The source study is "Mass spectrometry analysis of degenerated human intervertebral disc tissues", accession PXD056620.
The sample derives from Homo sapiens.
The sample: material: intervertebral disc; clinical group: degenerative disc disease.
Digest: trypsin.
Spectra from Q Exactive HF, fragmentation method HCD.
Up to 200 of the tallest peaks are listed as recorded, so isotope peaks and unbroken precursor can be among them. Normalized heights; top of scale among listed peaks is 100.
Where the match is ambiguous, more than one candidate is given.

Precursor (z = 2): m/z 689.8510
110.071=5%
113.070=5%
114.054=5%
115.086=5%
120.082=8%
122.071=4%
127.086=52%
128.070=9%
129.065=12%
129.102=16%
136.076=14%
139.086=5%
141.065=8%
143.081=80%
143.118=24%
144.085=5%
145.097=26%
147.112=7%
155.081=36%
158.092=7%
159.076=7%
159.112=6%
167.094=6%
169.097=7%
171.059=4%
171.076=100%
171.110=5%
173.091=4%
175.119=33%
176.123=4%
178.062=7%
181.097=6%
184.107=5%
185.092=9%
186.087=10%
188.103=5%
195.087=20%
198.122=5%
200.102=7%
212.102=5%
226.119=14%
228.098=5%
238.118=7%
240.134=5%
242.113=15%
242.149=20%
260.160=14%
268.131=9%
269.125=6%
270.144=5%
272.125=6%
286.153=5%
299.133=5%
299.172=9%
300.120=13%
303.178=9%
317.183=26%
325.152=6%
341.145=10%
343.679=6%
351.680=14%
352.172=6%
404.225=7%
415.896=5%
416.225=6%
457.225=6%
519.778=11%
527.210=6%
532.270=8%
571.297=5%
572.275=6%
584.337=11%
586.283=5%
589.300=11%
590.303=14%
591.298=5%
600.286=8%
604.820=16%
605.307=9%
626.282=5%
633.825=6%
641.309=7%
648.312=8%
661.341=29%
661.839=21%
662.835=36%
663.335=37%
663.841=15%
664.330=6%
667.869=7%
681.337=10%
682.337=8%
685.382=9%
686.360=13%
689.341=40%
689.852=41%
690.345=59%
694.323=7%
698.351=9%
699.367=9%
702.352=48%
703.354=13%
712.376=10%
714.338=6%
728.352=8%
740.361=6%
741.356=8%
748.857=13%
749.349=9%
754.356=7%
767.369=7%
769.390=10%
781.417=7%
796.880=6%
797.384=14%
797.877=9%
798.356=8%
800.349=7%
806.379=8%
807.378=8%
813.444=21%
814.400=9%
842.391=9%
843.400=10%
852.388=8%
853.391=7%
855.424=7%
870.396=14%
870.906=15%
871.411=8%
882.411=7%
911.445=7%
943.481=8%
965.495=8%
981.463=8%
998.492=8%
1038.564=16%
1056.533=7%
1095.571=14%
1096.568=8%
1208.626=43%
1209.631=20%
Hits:
#1 GP(+15.99)P(+15.99)GPQGATGPLGP(+15.99)K (confidence 75%)
#2 another sequence or form (confidence 25%)
Neutral mass: 1377.687 Da
Ion assignments: y1-H2O = 129.102 | a2 = 143.081 | a2 isotope = 144.085 | y1 = 147.112 | b2 = 171.076 | y2-H2O = 242.149 | y2 = 260.160 | internal P(+15.99)GP = 268.131 | y3-H2O = 299.172 | y3 = 317.183 | b4 = 341.145 | y11^2+ = 519.778 | y6 = 584.337 | y13^2+ = 604.820 | y14^2+ = 661.341 | y14^2+ isotope = 661.839 | parent-NH3^2+ = 681.337 | y7 = 685.382 | parent^2+ = 689.852 | b8 = 694.323 | y9 = 813.444 | b10 = 852.388 | b10 isotope = 853.391 | y11 = 1038.564 | y12 = 1095.571 | y12 isotope = 1096.568 | y13 = 1208.626 | y13 isotope = 1209.631